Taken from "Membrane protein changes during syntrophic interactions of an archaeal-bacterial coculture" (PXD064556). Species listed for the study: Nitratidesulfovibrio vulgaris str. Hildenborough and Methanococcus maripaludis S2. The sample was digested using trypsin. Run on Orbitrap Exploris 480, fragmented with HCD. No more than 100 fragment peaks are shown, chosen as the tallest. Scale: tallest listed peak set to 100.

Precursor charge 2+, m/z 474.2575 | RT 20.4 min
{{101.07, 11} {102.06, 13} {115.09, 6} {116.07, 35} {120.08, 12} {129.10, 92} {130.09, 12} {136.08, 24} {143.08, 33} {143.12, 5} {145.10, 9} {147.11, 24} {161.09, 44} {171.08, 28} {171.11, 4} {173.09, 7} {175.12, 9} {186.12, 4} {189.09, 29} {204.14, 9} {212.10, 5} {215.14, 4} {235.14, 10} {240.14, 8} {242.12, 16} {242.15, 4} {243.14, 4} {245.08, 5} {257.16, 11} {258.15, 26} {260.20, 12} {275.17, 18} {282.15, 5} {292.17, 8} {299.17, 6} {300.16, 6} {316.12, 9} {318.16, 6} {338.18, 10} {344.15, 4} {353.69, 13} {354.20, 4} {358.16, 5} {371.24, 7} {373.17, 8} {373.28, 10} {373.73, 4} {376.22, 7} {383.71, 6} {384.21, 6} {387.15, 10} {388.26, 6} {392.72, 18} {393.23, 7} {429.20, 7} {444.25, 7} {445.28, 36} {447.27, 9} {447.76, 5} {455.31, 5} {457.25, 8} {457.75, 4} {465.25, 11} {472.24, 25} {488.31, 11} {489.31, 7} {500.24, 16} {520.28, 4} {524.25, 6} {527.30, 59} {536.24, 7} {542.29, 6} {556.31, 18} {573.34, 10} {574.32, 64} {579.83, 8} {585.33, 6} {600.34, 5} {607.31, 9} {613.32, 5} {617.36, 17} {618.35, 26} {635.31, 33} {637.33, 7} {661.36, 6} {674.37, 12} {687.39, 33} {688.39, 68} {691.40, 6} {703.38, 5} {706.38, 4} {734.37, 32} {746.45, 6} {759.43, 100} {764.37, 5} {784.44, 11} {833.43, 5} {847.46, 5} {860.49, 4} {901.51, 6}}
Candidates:
* STAAEDLLK (confidence 0.99)
Modifications: none; Chemical formula: C40H70N10O16; Error: +3.5 ppm; Explained intensity: 36%; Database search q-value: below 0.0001; Protein: DNA polymerase sliding clamp (pcn, Q6LWJ8); Observed mass: 946.500 Da
Fragment annotation: 147.11 [y1], 260.20 [y2], 373.28 [y3], 488.31 [y4], 617.36 [y5], 688.39 [y6], 759.43 [y7], 189.09 [b2], 129.10 [y1-H2O], 130.09 [y1-NH3], 171.08 [b2-H2O], 242.12 [b3-H2O], 161.09 [a2], 465.25 [precursor-H2O++], 316.12 [int(AED)], 358.16 [int(EDL)], 373.17 [int(TAAE)], 387.15 [int(AAED)], 429.20 [int(AEDL)], 102.06 [immonium E]